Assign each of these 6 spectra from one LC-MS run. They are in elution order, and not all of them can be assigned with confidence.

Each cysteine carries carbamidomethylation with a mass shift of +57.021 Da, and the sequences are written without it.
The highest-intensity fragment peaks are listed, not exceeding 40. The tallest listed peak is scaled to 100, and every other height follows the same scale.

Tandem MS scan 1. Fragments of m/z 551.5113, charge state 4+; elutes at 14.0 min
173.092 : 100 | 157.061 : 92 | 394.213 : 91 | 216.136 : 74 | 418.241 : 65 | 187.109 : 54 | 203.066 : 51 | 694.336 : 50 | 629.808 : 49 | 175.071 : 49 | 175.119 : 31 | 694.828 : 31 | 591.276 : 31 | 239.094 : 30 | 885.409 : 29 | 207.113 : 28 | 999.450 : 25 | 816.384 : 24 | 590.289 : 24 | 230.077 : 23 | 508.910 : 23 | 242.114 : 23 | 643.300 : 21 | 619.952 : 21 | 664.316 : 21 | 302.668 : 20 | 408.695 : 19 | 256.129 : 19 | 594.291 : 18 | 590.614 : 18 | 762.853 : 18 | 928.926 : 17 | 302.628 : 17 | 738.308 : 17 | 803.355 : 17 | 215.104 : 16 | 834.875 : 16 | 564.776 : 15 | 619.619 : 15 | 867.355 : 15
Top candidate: TATASTGSHEATSPDGSRTPNR selected as M+2, probability 99%
Formula: C86H141N31O37 | Calculated monoisotopic mass: 2200.0105 Da
Peaks accounted for: b2 = 173.092, y1 = 175.119, b3-18 = 256.129, y7^2+ = 394.213, y14^3+ = 508.910, b7 = 590.289, y17^3+ = 590.614, y11^2+ = 594.291, y18^3+ = 619.619, y18^3+ isotope = 619.952, y12^2+ = 629.808, y19^3+ = 643.300, y13^2+ = 694.336, y14^2+ = 762.853, y16^2+ = 834.875, y17^2+ = 885.409, y18^2+ = 928.926

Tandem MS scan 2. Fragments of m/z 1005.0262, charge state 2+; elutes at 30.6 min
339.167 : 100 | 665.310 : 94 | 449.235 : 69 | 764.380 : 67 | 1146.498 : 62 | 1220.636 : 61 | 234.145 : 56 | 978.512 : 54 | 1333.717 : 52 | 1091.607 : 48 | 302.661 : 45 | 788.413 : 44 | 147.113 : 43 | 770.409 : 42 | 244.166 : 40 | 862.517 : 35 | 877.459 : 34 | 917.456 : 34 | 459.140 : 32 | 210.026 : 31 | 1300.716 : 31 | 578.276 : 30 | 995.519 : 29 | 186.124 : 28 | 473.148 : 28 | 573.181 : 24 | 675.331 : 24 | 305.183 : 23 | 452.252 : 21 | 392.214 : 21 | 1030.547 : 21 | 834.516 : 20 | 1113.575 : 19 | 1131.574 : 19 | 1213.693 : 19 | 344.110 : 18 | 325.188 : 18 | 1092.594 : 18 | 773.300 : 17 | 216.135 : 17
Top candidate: LSDSSGKLELTIVSEGSASK selected as M+1, probability 99%
Formula: C84H146N22O34 | Calculated monoisotopic mass: 2007.0372 Da
Peaks accounted for: y1 = 147.113, GK internal = 186.124, y2-18 = 216.135, y2 = 234.145, y3 = 305.183, y4 = 392.214, y5 = 449.235, y6 = 578.276, y7 = 665.310, b7 = 675.331, y8 = 764.380, b8-18 = 770.409, b8 = 788.413, y9 = 877.459, b9 = 917.456, y10 = 978.512, precursor-18^2+ = 995.519, b10 = 1030.547, y11 = 1091.607, b11-18 = 1113.575, b11 = 1131.574, y12 = 1220.636, y13 = 1333.717

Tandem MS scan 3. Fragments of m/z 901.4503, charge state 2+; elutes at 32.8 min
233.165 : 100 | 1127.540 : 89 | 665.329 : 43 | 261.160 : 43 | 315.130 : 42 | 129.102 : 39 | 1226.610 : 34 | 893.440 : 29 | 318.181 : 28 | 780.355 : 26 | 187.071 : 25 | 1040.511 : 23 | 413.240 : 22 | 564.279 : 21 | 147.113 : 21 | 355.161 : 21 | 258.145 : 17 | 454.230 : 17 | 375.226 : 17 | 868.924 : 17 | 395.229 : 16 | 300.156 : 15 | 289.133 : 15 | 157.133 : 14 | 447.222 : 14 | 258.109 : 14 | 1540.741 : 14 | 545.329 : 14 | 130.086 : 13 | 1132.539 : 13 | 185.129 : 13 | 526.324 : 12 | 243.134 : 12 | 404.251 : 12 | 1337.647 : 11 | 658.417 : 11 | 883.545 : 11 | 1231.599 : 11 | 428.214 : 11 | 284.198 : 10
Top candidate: FLGEQVSFLDTCKEK selected as M+1, probability 99%
Formula: C80H125N19O26S | Calculated monoisotopic mass: 1799.8764 Da
Peaks accounted for: y1-18 = 129.102, y1-17 = 130.086, y1 = 147.113, GE internal = 187.071, a2 = 233.165, EQ internal = 258.109, y2-18 = 258.145, b2 = 261.160, CK internal = 289.133, LGE internal = 300.156, GEQ internal = 315.130, b3 = 318.181, y3 = 404.251, LGEQ internal = 428.214, b4 = 447.222, y4 = 564.279, y5 = 665.329, y6 = 780.355, y7 = 893.440, y8 = 1040.511, y9 = 1127.540, y10 = 1226.610, y11-17 = 1337.647, y13 = 1540.741

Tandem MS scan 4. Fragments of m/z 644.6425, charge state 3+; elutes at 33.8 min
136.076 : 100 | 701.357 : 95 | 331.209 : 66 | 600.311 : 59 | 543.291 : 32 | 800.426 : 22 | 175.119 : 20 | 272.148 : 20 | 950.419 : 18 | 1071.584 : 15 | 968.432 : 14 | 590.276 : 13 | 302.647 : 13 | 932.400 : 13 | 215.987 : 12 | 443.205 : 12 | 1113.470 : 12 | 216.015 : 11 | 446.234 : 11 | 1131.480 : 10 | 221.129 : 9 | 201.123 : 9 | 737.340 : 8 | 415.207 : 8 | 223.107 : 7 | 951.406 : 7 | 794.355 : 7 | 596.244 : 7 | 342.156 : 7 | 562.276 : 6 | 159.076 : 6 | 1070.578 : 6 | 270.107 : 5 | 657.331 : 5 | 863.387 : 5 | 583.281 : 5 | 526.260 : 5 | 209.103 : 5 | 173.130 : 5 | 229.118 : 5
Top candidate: TFGHFFGSSYVTGPDGVR selected as M+1, probability 99%
Formula: C89H123N23O26 | Calculated monoisotopic mass: 1929.9010 Da
Peaks accounted for: Y immonium = 136.076, TG internal = 159.076, VT-28 internal = 173.130, y1 = 175.119, VT internal = 201.123, a2 = 221.129, GPD internal = 270.107, y5^2+ = 272.148, y3 = 331.209, FGH internal = 342.156, a4 = 415.207, b4 = 443.205, y4 = 446.234, y5-17 = 526.260, y5 = 543.291, a5 = 562.276, y6-17 = 583.281, b5 = 590.276, y6 = 600.311, y7 = 701.357, b6 = 737.340, b7 = 794.355, y8 = 800.426, b8-18 = 863.387, b9-18 = 950.419, b9 = 968.432, b10-18 = 1113.470, b10 = 1131.480

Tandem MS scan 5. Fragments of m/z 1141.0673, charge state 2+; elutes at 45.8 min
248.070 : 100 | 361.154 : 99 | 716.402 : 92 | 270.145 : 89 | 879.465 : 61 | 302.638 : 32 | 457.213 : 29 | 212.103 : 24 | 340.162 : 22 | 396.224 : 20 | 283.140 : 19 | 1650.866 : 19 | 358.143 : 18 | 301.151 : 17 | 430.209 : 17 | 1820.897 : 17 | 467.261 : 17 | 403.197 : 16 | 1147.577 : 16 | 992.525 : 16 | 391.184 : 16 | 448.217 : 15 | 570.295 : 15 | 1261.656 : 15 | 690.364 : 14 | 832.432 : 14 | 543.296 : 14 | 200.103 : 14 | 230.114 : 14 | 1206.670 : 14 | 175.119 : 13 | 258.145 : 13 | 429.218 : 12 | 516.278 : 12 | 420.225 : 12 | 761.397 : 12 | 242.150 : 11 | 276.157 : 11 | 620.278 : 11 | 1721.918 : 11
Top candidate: SCLVPNQGYLSEVAASLVDEK selected as M+2, probability 65% or SCLVPN[Deamidated]QGYLSEVAASLVDEK selected as M+1, probability 15% or SCLVPNQ[Deamidated]GYLSEVAASLVDEK selected as M+1, probability 5%
The extra dalton could be deamidation or an isotope peak.
Peaks accounted for (best match): AAS-18 internal = 212.103, AAS internal = 230.114, VAA internal = 242.150, b2 = 248.070, y2-18 = 258.145, y2 = 276.157, PNQ internal = 340.162, b3 = 361.154, y3 = 391.184, y6 = 690.364, y7 = 761.397, y8 = 832.432, y11 = 1147.577

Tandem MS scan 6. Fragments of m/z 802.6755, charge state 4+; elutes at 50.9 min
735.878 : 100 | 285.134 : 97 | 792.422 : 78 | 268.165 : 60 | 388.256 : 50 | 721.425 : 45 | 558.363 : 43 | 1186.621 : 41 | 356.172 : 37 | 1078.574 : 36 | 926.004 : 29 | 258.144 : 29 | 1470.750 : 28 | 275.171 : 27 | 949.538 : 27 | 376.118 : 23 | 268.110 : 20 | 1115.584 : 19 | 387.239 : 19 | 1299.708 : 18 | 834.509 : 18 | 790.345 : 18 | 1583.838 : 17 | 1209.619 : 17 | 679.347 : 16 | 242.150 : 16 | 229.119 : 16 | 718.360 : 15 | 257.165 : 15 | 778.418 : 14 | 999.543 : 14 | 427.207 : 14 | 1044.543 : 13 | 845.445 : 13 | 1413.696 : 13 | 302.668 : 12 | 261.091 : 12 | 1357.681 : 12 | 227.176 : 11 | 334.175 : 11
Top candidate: FHAAYVRPGGVSLDIPLGFMEDLYGIIQK selected as M+1, probability 99%
Formula: C150H228N36O40S | Calculated monoisotopic mass: 3205.6634 Da
Peaks accounted for: II internal = 227.176, LD internal = 229.119, IQ internal = 242.150, y2-17 = 258.144, ME internal = 261.091, PLG internal = 268.165, y2 = 275.171, b2 = 285.134, AYV internal = 334.175, b3 = 356.172, MED internal = 376.118, y3 = 388.256, b4 = 427.207, y5 = 558.363, y6 = 721.425, b14^2+ = 735.878, b15^2+ = 792.422, y7 = 834.509, b7 = 845.445, b18^2+ = 926.004, y8 = 949.538, b19^2+ = 999.543, y9 = 1078.574, y10 = 1209.619, y12 = 1413.696, b14 = 1470.750, b15 = 1583.838

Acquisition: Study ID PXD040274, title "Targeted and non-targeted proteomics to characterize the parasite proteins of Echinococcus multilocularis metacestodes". Derived from Echinococcus multilocularis. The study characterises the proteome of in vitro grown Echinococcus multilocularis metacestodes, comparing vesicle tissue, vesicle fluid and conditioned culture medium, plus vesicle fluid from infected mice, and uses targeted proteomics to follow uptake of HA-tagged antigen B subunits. Conditions of this sample: material: metacestode vesicle tissue; method: nanoLC C18, Q Exactive, data-dependent label-free. enzyme=trypsin. Note that fragmentation was by HCD.